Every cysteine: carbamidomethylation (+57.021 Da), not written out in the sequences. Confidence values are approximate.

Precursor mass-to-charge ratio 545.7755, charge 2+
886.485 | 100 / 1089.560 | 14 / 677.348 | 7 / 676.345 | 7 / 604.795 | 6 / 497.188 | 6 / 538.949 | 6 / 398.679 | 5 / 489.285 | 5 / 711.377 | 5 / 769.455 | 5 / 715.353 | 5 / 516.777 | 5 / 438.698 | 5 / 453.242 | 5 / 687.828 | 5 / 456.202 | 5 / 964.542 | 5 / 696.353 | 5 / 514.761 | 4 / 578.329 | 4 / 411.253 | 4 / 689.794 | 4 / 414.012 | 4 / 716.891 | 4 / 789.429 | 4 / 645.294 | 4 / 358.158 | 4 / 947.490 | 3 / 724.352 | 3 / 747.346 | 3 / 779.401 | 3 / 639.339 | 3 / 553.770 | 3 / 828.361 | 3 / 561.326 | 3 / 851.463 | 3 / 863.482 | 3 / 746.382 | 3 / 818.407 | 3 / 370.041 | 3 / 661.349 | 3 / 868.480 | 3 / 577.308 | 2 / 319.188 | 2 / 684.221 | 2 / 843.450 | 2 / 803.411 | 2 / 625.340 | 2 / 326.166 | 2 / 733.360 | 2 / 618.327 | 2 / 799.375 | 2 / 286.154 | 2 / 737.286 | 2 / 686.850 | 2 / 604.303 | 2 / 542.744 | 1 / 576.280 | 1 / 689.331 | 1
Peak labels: int(DLE) (358.158), y5 (561.326), int(PLDLEA) (639.339), y6 (676.345), y7 (789.429), y8-H2O (868.480), y8 (886.485)
Likeliest peptide: GM(ox)PLDLEATK [good]
Molecular formula: C46H79N11O17S
Calculated monoisotopic mass: 1089.5376 Da
Mass error: -1.1 ppm
Cleavages seen: 4 of 9
Residues the ladder does not order: G1-M2, L6-K10

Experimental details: The biological source of the sample is Nicotiana benthamiana. Conditions of this sample: material: leaf; treatment: TurboID-EYFP-p14 (bait); extract: streptavidin enrichment of biotinylated proteins; dose: 200 µM biotin; time: 40 h post-infiltration plus 6 h biotin; method: timsTOF Pro 2, DDA. The digest was prepared with trypsin.